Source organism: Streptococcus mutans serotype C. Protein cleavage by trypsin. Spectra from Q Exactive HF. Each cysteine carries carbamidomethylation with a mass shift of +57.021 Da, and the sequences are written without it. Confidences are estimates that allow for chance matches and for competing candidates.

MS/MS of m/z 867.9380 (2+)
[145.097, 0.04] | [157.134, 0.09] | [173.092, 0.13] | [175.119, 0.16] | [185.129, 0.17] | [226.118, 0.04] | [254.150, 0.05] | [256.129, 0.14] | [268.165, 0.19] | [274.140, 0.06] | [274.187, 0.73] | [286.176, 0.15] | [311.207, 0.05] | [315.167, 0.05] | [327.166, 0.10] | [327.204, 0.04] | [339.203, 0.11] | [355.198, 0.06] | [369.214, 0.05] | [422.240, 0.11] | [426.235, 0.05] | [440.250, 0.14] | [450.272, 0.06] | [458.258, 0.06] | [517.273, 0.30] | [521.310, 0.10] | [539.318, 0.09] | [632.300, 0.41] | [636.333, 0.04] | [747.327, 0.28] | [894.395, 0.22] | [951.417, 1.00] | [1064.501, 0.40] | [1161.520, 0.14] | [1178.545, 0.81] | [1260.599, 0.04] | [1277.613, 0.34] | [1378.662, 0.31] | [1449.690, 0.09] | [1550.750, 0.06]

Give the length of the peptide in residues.
Its length is 16 residues.

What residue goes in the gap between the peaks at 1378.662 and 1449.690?
A gap of 71.028 fits alanine (A), residue mass 71.037.

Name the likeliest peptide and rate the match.
LATATVNLGFDDQDVR [99%]

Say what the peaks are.
175.12: y1 | 274.19: y2 | 517.27: y4 | 632.30: y5 | 747.33: y6 | 894.40: y7 | 951.42: y8 | 1064.50: y9 | 1178.55: y10 | 1277.61: y11 | 1378.66: y12 | 1449.69: y13 | 1550.75: y14 | 185.13: b2 | 286.18: b3 | 458.26: b5 | 1161.52: y10-NH3 | 268.17: b3-H2O | 339.20: b4-H2O | 440.25: b5-H2O | 539.32: b6-H2O | 157.13: a2 | 145.10: int AT-CO | 173.09: int AT | 256.13: int TAT-H2O | 274.14: int TAT | 315.17: int TVN | 327.20: int VNL